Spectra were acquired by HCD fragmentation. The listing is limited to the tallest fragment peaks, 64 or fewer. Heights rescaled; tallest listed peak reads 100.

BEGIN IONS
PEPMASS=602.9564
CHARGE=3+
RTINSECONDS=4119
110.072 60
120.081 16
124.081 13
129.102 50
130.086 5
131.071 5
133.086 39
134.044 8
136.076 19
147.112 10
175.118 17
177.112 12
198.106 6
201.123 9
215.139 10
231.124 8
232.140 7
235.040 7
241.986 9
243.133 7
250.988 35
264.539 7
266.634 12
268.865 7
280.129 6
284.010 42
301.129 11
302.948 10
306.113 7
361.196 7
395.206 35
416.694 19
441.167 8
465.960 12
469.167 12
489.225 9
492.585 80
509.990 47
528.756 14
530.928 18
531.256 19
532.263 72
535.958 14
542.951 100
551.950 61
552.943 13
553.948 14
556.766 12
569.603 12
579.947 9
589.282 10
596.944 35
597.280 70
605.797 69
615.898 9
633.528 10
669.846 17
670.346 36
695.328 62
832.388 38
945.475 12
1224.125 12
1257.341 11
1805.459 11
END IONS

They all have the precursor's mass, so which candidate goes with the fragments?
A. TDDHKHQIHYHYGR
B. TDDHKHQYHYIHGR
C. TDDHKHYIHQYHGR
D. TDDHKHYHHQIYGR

Candidate A.

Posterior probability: 90%
What each peak is:
* 110.072 = imm H
* 136.076 = imm Y
* 175.118 = y1+
* 198.106 = y3++
* 232.140 = y2+
* 266.634 = y4++
* 301.129 = internal HY
* 395.206 = y3+
* 416.694 = y6++
* 469.167 = b4+
* 492.585 = y11+++
* 528.756 = y8-NH3++
* 530.928 = y12+++
* 532.263 = y4+
* 556.766 = b9++
* 596.944 = parent-H2O+++
* 597.280 = parent-NH3+++
* 605.797 = y9++
* 669.846 = y10++
* 695.328 = y5+
* 832.388 = y6+
* 945.475 = y7+